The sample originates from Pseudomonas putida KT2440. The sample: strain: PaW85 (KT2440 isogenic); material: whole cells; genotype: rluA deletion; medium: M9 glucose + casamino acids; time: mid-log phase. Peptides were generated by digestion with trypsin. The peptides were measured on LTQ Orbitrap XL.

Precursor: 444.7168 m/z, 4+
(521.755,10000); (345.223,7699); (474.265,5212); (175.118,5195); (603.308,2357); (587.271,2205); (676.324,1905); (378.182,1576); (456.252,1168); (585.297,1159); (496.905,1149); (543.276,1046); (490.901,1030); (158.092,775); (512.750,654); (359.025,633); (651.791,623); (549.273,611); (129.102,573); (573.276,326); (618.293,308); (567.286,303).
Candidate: SSIHSYRGPGMEEGLR (fairly confident)
Modified residues: none
Chemical formula: C74H118N24O25S
Calculated monoisotopic mass: 1774.8421 Da
Share of listed intensity explained: 86%
Bonds covered: 7 of 15
Protein: 2-dehydro-3-deoxyphosphooctonate aldolase 2 (kdsA2, Q88LX0)
Taxon: Pseudomonas putida
Order not shown by the fragments: S1-I3, S5-G10, G14-L15
Fragment assignments:
(521.755,10000) [b10^2]; (345.223,7699) [y3]; (474.265,5212) [y4]; (175.118,5195) [y1]; (603.308,2357) [y5]; (587.271,2205) [b11^2]; (676.324,1905) [y12^2]; (378.182,1576) [none]; (456.252,1168) [y4-H2O]; (585.297,1159) [y5-H2O]; (496.905,1149) [y13^3]; (543.276,1046) [none]; (490.901,1030) [none]; (158.092,775) [y1-NH3]; (512.750,654) [b10-H2O^2]; (359.025,633) [none]; (651.791,623) [b12^2]; (549.273,611) [none]; (129.102,573) [none]; (573.276,326) [none]; (618.293,308) [none]; (567.286,303) [none].